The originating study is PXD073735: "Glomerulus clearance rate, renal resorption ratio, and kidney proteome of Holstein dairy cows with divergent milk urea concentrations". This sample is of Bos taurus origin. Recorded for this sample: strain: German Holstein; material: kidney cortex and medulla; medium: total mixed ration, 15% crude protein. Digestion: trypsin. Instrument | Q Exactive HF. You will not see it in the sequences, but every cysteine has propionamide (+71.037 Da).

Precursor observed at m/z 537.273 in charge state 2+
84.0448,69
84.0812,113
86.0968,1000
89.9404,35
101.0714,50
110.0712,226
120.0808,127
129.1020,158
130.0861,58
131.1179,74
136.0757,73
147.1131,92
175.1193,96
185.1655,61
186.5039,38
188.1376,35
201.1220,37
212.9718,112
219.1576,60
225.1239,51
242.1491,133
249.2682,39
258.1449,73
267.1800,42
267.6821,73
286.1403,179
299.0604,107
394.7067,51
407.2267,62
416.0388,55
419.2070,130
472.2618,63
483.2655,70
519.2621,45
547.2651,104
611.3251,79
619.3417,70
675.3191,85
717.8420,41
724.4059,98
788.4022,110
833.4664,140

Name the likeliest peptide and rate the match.
DGILQQPM[Oxidation]R
Certainty: 99%

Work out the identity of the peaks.
* 84.0448 = imm. Q-NH3
* 86.0968 = imm. L/I
* 101.0714 = imm. Q
* 175.1193 = y(1)
* 242.1491 = internal-LQ
* 258.1449 = a(3)
* 286.1403 = b(3)
* 394.7067 = y(6)²⁺
* 419.2070 = y(3)
* 483.2655 = y(4)-CH4SO
* 547.2651 = y(4)
* 611.3251 = y(5)-CH4SO
* 675.3191 = y(5)
* 724.4059 = y(6)-CH4SO
* 788.4022 = y(6)

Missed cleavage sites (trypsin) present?
No, none.

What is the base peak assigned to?
m/z 86.0968 is labelled imm. L/I, which refers to the immonium ion of leucine or isoleucine.

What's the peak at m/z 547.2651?
The signal at m/z 547.2651 is annotated y(4): the last 4 residues (QPMR), charge 1+.

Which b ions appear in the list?
b3.